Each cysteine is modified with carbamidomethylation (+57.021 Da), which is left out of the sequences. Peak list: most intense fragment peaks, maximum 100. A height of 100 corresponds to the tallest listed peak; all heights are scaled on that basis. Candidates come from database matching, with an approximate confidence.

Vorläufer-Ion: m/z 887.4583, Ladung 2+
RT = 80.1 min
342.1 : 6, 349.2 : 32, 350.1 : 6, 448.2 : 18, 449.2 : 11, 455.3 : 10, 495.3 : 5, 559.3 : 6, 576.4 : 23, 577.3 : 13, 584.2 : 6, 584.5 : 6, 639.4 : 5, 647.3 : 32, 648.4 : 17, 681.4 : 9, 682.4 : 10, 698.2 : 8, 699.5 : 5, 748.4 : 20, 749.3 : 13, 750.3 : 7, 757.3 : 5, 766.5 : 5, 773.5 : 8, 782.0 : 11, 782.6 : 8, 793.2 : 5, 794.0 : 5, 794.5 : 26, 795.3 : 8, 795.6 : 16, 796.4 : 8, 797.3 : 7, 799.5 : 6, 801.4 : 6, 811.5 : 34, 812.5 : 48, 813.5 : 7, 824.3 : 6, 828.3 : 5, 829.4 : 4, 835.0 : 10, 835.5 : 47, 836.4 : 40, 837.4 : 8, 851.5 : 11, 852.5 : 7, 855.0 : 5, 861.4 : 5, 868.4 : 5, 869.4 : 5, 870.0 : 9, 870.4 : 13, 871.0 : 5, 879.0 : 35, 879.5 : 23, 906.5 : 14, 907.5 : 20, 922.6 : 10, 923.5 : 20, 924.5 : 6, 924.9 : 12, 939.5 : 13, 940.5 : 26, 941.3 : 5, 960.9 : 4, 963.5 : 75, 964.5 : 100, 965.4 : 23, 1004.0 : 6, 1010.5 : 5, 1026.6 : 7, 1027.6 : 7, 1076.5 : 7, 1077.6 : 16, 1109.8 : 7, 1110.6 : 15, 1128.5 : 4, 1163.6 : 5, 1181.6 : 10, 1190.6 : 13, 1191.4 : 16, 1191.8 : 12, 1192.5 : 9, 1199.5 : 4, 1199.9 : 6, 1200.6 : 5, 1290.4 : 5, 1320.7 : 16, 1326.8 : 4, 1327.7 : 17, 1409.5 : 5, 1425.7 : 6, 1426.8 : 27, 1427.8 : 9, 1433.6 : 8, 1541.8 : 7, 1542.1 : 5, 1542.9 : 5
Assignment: IVELENLGASTAQVDSK
Match confidence: secure, 99%
Alternatives: nothing close
Calculated mass: 1772.9156 Da
Precursor error: -7.6 ppm
Explained intensity: 36%
Protein match: PH domain-containing protein (AB1Y20_002775, A0AB34JCS0)
Taxon: Prymnesium parvum
Precursor neutral mass: 1772.902 Da
Ion assignments: 342.1 = b3, 349.2 = y3, 350.1 = y3 iso1, 448.2 = y4, 455.3 = b4, 559.3 = y5-NH3, 576.4 = y5, 647.3 = y6, 648.4 = y6 iso1, 681.4 = b6-NH3, 748.4 = y7, 794.5 = b7-NH3, 811.5 = b7, 835.5 = y8, 851.5 = b8-NH3, 852.5 = b8-NH3 iso1, 868.4 = b8, 906.5 = y9, 922.6 = b9-NH3, 939.5 = b9, 963.5 = y10, 1026.6 = b10, 1076.5 = y11, 1110.6 = b11-NH3, 1181.6 = b12-NH3, 1190.6 = y12, 1326.8 = b13, 1425.7 = b14

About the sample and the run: Derived from Prymnesium parvum. Sample conditions: strain: 12B1; material: lyophilized cell pellet; extract: tryptic peptides (urea/SDS lysate). The proteins were cleaved with trypsin. The spectra come from Orbitrap Fusion, and fragmentation was by CID. Expect fragment mass errors of up to 0.5 m/z.